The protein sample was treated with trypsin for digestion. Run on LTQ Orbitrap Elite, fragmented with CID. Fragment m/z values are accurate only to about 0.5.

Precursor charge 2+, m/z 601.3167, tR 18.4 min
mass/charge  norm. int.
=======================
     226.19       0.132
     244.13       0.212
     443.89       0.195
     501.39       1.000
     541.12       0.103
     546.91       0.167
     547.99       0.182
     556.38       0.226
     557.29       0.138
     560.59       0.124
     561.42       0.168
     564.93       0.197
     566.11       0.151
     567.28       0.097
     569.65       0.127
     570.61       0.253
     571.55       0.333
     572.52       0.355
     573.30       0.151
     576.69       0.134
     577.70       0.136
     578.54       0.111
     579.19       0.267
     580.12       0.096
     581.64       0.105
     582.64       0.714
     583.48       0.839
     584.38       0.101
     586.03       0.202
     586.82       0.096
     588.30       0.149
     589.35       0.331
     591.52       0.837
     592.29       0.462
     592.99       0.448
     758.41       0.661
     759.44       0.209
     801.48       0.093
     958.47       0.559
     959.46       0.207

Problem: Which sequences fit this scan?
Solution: AEDKGAC[Carbamidomethyl]LLPK (95%)

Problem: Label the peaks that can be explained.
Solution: 501.39 -> y9++ or b5, 758.41 -> y7, 958.47 -> b9, 244.13 -> y2, 759.44 -> y7 isotope, 959.46 -> b9 isotope, 443.89 -> y8++, 226.19 -> y2-H2O

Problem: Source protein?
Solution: Albumin (ALB, P02769, Bos taurus), residues 194 to 204.